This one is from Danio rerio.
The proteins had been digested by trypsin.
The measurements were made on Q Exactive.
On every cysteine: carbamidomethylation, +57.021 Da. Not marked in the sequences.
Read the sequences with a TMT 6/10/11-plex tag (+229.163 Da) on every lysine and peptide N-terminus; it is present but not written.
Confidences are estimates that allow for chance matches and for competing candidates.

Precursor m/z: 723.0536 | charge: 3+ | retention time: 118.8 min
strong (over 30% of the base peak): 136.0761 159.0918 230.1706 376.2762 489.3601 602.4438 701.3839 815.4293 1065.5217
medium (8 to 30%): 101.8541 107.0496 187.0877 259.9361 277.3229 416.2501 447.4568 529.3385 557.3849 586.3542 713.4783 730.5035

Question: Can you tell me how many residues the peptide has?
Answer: Residues: 14.

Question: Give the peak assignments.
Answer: 136.08 immonium Y, 159.09 immonium W, 230.17 intact tag, 376.28 y_1, 416.25 b_1, 489.36 y_2, 529.34 b_2, 586.35 b_3, 602.44 y_3, 701.38 b_4, 713.48 y_4-17, 730.50 y_4, 815.43 b_5, 1065.52 b_7

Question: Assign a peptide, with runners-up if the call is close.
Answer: {"WLGDNYSAWDQLLK": "very high, 99%"}

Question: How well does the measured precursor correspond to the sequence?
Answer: The theoretical value, m/z 723.0578, yields a relative error of -5.8 ppm.

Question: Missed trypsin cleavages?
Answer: No missed sites.